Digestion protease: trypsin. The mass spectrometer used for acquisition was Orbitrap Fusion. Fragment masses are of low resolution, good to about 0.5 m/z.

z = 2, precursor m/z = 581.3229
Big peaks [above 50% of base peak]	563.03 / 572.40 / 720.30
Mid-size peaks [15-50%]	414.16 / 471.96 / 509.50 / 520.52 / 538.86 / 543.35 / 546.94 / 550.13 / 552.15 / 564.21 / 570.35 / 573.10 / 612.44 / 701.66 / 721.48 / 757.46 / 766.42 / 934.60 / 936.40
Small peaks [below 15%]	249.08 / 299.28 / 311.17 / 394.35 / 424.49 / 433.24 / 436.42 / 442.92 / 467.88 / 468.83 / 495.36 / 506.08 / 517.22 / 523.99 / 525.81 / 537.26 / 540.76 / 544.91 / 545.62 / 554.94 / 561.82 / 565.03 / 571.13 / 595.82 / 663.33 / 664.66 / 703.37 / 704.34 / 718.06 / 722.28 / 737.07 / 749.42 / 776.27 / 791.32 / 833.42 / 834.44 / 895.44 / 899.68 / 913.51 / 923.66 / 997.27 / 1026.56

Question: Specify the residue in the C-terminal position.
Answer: Arginine [R].

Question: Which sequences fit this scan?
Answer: GAVTIGINGFGR
Assignment confidence: confident

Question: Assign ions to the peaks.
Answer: 720.30 = y7; 572.40 = p-H2O(2+); 766.42 = b9-NH3; 721.48 = y7 13C; 550.13 = y5; 414.16 = a5; 934.60 = y9; 612.44 = b7; 467.88 = y9(2+); 436.42 = y4; 311.17 = b4-H2O; 663.33 = y6; 833.42 = y8; 913.51 = b10-NH3; 703.37 = y7-NH3; 517.22 = y10(2+)

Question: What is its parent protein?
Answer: Glyceraldehyde-3-phosphate dehydrogenase (KP509_13G026600, A0A8T2TGG8), residues 95 to 106.

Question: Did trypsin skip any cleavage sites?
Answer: No, none.

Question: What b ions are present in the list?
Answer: b7.

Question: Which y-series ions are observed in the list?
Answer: y4, y5, y6, y7, y8, y9 and y10.